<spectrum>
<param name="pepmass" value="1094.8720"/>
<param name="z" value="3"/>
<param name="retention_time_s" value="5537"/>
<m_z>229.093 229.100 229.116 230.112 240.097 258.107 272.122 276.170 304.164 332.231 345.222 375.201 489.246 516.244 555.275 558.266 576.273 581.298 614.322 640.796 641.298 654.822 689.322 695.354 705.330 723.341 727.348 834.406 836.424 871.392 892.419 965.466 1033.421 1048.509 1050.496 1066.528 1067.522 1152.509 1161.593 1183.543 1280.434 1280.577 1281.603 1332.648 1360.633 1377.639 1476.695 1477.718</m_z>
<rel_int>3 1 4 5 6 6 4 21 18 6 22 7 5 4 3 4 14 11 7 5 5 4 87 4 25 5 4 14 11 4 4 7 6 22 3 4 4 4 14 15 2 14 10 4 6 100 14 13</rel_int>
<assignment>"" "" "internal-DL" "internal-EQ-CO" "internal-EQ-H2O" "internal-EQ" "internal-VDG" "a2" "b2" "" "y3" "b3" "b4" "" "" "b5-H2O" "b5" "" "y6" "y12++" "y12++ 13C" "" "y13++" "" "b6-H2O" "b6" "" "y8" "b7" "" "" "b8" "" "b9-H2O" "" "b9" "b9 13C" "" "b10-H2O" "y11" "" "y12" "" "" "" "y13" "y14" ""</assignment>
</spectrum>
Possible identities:
- [Carbamidomethyl]-VFANSFLETIEQVDGVVPPGYEGYGPDLGR (confidence 75%)
Measured neutral mass: 3281.594 Da

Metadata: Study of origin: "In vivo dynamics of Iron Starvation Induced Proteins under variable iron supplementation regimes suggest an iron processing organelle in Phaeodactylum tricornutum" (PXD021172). The sample was obtained from Phaeodactylum tricornutum. Conditions of this sample: material: cells. The protease here was trypsin. Note that the instrument was Q Exactive Plus.